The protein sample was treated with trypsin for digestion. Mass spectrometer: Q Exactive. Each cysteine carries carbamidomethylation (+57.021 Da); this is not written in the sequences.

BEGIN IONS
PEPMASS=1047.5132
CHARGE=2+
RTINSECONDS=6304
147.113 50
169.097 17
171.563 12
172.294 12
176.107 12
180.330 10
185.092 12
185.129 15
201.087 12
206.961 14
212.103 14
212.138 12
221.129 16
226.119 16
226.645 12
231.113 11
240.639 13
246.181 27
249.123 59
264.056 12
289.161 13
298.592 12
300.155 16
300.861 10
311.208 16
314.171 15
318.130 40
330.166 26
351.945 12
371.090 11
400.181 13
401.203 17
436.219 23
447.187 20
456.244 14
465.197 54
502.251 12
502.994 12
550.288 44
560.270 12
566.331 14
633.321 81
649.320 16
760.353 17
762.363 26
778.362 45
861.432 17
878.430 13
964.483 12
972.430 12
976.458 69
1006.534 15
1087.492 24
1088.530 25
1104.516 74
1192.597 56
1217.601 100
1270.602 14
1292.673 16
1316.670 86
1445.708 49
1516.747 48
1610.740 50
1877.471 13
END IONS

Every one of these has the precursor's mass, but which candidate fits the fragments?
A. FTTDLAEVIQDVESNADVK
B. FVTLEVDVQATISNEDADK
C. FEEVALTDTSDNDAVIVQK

A, i.e. FTTDLAEVIQDVESNADVK.

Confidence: 0.99
What each peak is:
1217.601  y11
1316.670  y12
633.321  y6
1104.516  y10
976.458  y9
249.123  b2
465.197  b4
147.113  y1
1445.708  y13
1516.747  y14
778.362  b7
318.130  int TTD
246.181  y2
762.363  y7
330.166  int TDL
1087.492  y10-NH3
447.187  b4-H2O
760.353  b7-H2O
861.432  y8
401.203  int TDLA
221.129  a2
649.320  b6
300.155  int DLA
185.129  int LA
314.171  int LAE
456.244  int VIQD
400.181  int NADV
560.270  b5-H2O
201.087  int AE
231.113  b2-H2O